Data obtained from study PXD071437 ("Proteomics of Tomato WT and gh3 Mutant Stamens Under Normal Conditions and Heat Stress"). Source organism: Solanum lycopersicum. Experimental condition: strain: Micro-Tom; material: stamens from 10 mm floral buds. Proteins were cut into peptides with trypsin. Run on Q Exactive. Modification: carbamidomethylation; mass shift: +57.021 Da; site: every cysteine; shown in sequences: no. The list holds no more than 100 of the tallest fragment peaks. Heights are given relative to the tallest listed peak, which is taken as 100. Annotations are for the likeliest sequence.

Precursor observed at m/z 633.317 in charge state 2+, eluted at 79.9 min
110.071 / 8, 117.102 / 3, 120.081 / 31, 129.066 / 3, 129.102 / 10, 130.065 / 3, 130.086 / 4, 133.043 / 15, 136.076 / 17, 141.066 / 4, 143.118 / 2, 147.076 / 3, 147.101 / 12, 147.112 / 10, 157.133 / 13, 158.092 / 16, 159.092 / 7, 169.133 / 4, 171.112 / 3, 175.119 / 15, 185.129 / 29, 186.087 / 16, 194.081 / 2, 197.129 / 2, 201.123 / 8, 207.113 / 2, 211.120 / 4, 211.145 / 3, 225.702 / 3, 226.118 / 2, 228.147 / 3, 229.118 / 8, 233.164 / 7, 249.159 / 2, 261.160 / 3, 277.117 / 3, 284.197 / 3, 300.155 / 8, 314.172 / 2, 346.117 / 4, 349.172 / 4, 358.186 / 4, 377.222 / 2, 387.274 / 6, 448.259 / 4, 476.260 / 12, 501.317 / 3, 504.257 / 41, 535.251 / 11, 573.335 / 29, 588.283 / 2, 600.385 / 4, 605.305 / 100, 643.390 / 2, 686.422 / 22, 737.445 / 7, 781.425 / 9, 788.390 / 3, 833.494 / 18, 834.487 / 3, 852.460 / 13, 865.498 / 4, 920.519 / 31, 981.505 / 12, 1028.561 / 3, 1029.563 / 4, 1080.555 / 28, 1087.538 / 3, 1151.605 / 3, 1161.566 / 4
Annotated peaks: 120.081 F immonium, 133.043 C(cam) immonium, 158.092 a2, 175.119 y1, 186.087 b2, 300.155 int(IGE), 346.117 b3, 387.274 y3, 573.335 y5, 686.422 y6, 833.494 y7, 920.519 y8, 1080.555 y9, 1151.605 y10
Proposed peptides:
1) NACSFIGELVR, high, 99%
Mods: only the fixed ones; Share of listed intensity explained: 35%; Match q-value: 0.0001; Order not shown by the fragments: G7-E8, L9-V10